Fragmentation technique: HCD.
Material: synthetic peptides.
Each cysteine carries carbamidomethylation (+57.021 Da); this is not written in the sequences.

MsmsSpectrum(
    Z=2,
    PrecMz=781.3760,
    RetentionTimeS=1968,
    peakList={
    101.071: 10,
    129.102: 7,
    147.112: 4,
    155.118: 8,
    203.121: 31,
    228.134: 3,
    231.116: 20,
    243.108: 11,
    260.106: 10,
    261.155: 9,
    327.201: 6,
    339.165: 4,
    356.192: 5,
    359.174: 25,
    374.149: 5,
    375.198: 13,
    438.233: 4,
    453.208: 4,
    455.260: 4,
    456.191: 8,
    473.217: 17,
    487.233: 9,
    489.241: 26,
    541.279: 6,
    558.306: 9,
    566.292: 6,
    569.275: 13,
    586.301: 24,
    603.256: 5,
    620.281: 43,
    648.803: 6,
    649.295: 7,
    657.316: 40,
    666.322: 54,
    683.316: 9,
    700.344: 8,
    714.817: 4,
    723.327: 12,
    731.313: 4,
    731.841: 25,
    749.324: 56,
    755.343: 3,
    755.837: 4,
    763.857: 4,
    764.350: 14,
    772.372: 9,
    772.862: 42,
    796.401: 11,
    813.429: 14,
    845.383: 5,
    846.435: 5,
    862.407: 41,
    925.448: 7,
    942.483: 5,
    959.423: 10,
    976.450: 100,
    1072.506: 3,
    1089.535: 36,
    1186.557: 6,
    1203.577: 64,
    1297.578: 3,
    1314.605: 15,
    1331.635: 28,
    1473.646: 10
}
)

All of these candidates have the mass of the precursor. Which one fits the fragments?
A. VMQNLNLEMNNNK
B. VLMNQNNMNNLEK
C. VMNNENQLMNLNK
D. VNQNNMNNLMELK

The answer is A, VMQNLNLEMNNNK. Matched b and y ion counts: 19 for A, 6 for B, 6 for C and 2 for D.

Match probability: 0.99
Annotation: 147.112 is y1 +K, 261.155 is y2 +N, 375.198 is y3 +N, 489.241 is y4 +N, 620.281 is y5 +M, 749.324 is y6 +E, 862.407 is y7 +L, 976.450 is y8 +N, 1089.535 is y9 +L, 1203.577 is y10 +N, 1331.635 is y11 +Q, 666.322 is y11++, 731.841 is y12++ +M, 231.116 is b2 +VM, 359.174 is b3 +Q, 473.217 is b4 +N, 586.301 is b5 +L, 700.344 is b6 +N, 813.429 is b7 +L, 129.102 is y1-H2O, 603.256 is y5-NH3, 731.313 is y6-H2O, 845.383 is y7-NH3, 959.423 is y8-NH3, 1072.506 is y9-NH3, 1186.557 is y10-NH3, 1314.605 is y11-NH3, 657.316 is y11-H2O++, 723.327 is y12-NH3++, 456.191 is b4-NH3, 569.275 is b5-NH3, 683.316 is b6-NH3, 796.401 is b7-NH3, 925.448 is b8-NH3, 203.121 is a2, 558.306 is a5, 772.372 is p-H2O++, 772.862 is p-NH3++, 228.134 is NL internal, 243.108 is QN internal, 260.106 is MQ internal, 356.192 is QNL internal, 374.149 is MQN internal, 455.260 is NLNL internal, 487.233 is MQNL internal, 101.071 is immonium Q